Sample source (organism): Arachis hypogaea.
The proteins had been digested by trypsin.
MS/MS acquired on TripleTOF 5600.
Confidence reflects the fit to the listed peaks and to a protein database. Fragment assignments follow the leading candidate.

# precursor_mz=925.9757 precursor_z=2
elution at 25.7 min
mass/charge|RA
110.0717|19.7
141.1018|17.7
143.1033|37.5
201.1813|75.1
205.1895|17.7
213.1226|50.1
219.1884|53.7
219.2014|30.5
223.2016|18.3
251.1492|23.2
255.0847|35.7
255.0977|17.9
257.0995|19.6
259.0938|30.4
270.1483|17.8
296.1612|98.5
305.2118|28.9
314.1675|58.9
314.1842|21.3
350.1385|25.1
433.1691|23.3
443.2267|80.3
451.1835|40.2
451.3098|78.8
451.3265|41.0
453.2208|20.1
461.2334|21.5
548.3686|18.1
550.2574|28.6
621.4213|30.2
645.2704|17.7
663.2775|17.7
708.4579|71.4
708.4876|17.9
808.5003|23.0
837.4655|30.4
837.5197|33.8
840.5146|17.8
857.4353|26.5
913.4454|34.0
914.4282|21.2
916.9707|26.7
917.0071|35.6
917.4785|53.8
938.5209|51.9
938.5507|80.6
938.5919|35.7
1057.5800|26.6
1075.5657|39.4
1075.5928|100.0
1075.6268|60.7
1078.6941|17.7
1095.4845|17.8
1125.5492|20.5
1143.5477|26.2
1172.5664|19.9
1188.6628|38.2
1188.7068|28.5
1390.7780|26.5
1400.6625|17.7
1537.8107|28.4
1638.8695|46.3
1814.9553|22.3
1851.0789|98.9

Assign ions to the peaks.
[(451.3265, "y1"), (621.4213, "y3"), (708.4579, "y4"), (837.5197, "y5"), (938.5507, "y6"), (1075.5928, "y7"), (1188.7068, "y8"), (1390.7780, "y10"), (1537.8107, "y11"), (1638.8695, "y12"), (213.1226, "b2"), (314.1675, "b3"), (461.2334, "b4"), (663.2775, "b6"), (913.4454, "b8"), (1143.5477, "b10"), (1400.6625, "b13"), (1057.5800, "y7-H2O"), (296.1612, "b3-H2O"), (443.2267, "b4-H2O"), (645.2704, "b6-H2O"), (1125.5492, "b10-H2O"), (916.9707, "p-H2O^2+"), (917.4785, "p-NH3^2+"), (251.1492, "internal LH"), (350.1385, "internal FSD"), (451.1835, "internal TFSD"), (110.0717, "immonium H"), (305.2118, "whole tag")]

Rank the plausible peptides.
1) [+42.0106]-AVTFSDLHTESGLK[+304.2054] [0.99]

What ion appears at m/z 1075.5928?
The m/z 1075.5928 peak is y7, meaning the last 7 residues (HTESGLK), charge 1+.

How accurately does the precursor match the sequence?
Taking 925.9937 as the calculated m/z, the error equals -19.4 ppm.